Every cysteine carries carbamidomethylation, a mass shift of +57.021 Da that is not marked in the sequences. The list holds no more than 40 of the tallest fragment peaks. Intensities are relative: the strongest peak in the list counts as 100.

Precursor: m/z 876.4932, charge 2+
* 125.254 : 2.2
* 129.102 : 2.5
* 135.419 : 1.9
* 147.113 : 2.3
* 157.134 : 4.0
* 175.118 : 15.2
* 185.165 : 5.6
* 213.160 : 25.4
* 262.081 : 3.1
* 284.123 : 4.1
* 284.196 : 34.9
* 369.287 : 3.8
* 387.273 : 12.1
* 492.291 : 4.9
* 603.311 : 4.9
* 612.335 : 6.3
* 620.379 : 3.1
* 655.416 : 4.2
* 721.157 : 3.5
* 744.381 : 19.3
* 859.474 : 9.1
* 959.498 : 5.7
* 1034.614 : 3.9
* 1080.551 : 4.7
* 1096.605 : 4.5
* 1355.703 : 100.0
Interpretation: VLAIPADISKPEEIEK
Confidence: 0.90
Other contenders: none
Mods: none
Molecular formula: C79H134N18O26
Theoretical neutral mass: 1750.9717 Da
Bonds covered: 6 of 15
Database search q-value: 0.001
Protein match: Uncharacterized protein LOC113502807 (LOC113502807, A0A7E5WHZ7)
Protein positions: 56-71
Species: Trichoplusia ni
Neutral mass: 1750.972 Da
Residues whose order the peaks leave open: V1-L2, P5-I8, S9-K10, P11-E15
Peaks accounted for: 1355.703 = y12 | 284.196 = b3 | 213.160 = b2 | 744.381 = y6 | 612.335 = internal PADISK | 959.498 = y8 | 185.165 = a2 | 284.123 = internal PAD | 129.102 = y1-H2O | 147.113 = y1

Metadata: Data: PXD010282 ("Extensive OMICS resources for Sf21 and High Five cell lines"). The study covers Spodoptera frugiperda and Trichoplusia ni. Conditions of this sample: strain: High Five; material: cells; extract: tryptic peptides, high pH reversed-phase prefractionated; method: MaxQuant Andromeda peak list, HCD FTMS. Digestion of the proteins employed trypsin. Multiply charged fragments may be listed at their singly charged m/z, since the data were charge-deconvoluted.